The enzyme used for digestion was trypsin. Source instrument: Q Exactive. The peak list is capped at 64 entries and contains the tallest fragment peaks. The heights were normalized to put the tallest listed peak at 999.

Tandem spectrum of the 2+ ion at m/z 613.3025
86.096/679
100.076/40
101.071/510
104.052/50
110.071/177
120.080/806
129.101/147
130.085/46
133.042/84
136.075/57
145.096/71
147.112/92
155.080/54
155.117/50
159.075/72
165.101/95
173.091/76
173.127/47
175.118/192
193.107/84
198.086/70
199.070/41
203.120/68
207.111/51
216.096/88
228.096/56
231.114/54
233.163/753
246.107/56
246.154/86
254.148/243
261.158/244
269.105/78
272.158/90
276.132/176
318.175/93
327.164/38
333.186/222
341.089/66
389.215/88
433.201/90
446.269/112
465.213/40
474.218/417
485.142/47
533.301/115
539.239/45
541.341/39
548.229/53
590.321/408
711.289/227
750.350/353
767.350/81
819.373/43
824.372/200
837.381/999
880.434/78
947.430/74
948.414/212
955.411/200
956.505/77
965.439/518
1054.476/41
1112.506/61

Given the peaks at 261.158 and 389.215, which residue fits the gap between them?
Delta = 128.057; match: glutamine (Q) (residue mass 128.059).

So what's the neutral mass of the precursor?
1224.590 Da [(m/z − 1.00728) × 2].

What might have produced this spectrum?
LFQSC(+57.02)GSLSAR (99%)

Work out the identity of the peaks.
837.381 y8 | 120.080 immonium F | 233.163 a2 | 86.096 immonium L/I | 965.439 y9 | 101.071 immonium Q | 474.218 y9-H2O++ | 590.321 y6 | 750.350 y7 | 261.158 b2 | 333.186 y3 | 948.414 y9-NH3 | 175.118 y1 | 276.132 int(FQ) | 533.301 y5 | 446.269 y4 | 216.096 int(QS) | 389.215 b3 | 246.154 y2 | 133.042 immonium C(cam) | 947.430 y9-H2O | 159.075 int(SA) | 198.086 int(QS-H2O) | 1112.506 y10 | 819.373 y8-H2O
Likely co-fragmented peptide: ATVMIYDDGNK (2+), giving 147.112 y1 | 173.091 b2 | 272.158 b3 | 318.175 y3 | 433.201 y4 | 548.229 y5 | 711.289 y6 | 824.372 y7 | 955.411 y8 | 1054.476 y9